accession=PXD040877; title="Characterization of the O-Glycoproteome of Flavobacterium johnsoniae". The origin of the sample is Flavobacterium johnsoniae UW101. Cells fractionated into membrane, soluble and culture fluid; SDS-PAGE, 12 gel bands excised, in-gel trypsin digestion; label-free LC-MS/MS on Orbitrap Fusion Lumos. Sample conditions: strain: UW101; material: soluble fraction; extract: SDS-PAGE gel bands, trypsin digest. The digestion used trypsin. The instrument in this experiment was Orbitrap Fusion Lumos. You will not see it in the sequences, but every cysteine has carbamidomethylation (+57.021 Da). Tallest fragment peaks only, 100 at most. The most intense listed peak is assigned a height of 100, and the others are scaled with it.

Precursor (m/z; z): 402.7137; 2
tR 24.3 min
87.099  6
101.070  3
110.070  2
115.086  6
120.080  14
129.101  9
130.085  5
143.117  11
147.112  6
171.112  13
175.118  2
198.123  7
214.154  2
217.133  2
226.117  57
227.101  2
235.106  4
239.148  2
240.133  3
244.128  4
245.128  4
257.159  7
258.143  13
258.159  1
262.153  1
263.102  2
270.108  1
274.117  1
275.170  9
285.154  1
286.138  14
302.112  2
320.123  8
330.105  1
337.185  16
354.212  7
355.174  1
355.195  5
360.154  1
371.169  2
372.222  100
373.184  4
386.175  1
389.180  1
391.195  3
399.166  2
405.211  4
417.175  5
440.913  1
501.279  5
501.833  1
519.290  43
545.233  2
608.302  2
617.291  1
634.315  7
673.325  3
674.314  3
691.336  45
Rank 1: LGDFPQK, probability 99%
Modifications: none
Calculated mass: 803.4178 Da
Mass error: -6.1 ppm
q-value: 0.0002
Source protein: Homogentisate 1,2-dioxygenase (Fjoh_0728, A5FM05)
Measured neutral mass: 803.413 Da
Ion assignments: 101.070: Q immonium | 120.080: F immonium | 129.101: y1-H2O | 130.085: y1-NH3 | 143.117: a2 | 147.112: y1 | 171.112: b2 | 198.123: int. PQ-CO | 217.133: int. FP-CO | 226.117: int. PQ | 235.106: int. DF-CO | 245.128: int. FP | 257.159: y2-H2O | 258.143: a3 | 263.102: int. DF | 275.170: y2 | 286.138: b3 | 320.123: int. GDF | 354.212: y3-H2O | 355.195: y3-NH3 | 360.154: int. DFP | 372.222: y3 | 373.184: int. FPQ | 417.175: int. GDFP | 501.279: y4-H2O | 519.290: y4 | 617.291: y5-NH3 | 634.315: y5 | 673.325: y6-H2O | 674.314: y6-NH3 | 691.336: y6